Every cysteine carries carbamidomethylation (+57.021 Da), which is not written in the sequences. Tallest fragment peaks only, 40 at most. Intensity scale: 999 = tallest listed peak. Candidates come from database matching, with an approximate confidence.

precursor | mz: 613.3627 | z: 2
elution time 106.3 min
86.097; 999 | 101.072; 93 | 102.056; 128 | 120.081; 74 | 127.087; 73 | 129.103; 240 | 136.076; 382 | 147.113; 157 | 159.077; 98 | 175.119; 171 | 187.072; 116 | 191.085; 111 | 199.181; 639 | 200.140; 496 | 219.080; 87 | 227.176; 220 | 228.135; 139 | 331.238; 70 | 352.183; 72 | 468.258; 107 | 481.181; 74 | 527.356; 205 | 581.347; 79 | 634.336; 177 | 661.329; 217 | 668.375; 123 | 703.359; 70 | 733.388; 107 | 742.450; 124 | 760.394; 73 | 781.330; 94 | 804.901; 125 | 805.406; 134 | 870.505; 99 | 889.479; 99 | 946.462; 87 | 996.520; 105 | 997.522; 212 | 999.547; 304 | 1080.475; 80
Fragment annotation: y1 +K = 147.113 | y3 +AL = 331.238 | y5 +PV = 527.356 | y7 +NT = 742.450 | y8 +Q = 870.505 | y9 +E = 999.547 | b2 +LI = 227.176 | y1-18 = 129.103 | a2 = 199.181 | L/I immonium = 86.097 | Q immonium = 101.072 | E immonium = 102.056
Leading candidate: LIEQNTPVALK
Confidence: near certain
Chemical formula: C55H96N14O17
Precursor error: +2.5 ppm
Explained intensity: 46%
Backbone bonds with an ion: 6 of 10
Precursor neutral mass: 1224.711 Da
Another precursor seems to contribute: RECYATLGEVGNSEVR [z=3] - y1 = 175.119 | y6 = 661.329 | y7 = 760.394 | b6 = 781.330 | y9 = 946.462 | b9 = 1080.475

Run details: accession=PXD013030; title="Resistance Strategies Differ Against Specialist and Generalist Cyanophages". Conditions of this sample: organism: Synechococcus; treatment: cyanophage infection. Protein digestion was performed with trypsin. Fragment spectra were generated by HCD and measured on Q Exactive.